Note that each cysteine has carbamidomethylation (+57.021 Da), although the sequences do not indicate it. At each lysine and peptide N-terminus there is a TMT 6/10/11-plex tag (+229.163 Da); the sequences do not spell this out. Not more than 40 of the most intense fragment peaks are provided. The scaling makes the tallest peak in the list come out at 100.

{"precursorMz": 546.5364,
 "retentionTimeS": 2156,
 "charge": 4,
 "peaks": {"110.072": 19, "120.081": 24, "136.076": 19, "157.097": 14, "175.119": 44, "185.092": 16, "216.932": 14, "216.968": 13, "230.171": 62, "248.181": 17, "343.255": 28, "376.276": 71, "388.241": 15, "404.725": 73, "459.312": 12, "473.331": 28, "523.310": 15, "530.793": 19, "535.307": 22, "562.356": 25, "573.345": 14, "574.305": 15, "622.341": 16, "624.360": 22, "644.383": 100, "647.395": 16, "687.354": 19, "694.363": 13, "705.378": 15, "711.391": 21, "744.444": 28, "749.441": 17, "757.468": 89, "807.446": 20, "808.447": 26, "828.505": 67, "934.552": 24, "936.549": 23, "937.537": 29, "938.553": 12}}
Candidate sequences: {"TGFSTSPESPYTHWK": "99%"}
Modified residues: only the fixed ones
Intensity explained: 30%
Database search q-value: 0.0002
Measured neutral mass: 2182.116 Da
Order not shown by the fragments: T1-G2, T5-S6, P7-E8, P10-H13
Peaks accounted for: 110.072 [immonium H]; 120.081 [immonium F]; 136.076 [immonium Y]; 230.171 [intact tag]; 376.276 [y1]; 388.241 [b2]; 530.793 [y6²⁺]; 535.307 [b3]; 562.356 [y2]; 574.305 [y7²⁺]; 622.341 [b4]; 687.354 [y9²⁺]; 705.378 [b5-H2O]
Probable co-eluting peptide: EITALAPSTM[Oxidation]K [z=3] - 523.310 [y2]; 573.345 [b3]; 624.360 [y3]; 644.383 [b4]; 711.391 [y4]; 757.468 [b5]; 808.447 [y5]; 828.505 [b6]

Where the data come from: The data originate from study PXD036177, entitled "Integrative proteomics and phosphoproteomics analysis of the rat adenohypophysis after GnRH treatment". Derived from Rattus norvegicus. The sample: material: adenohypophysis; multiplexed conditions: negative control and GnRH (gonadorelin) treated. Digest: trypsin. Fragmentation by HCD; spectra measured on Q Exactive HF.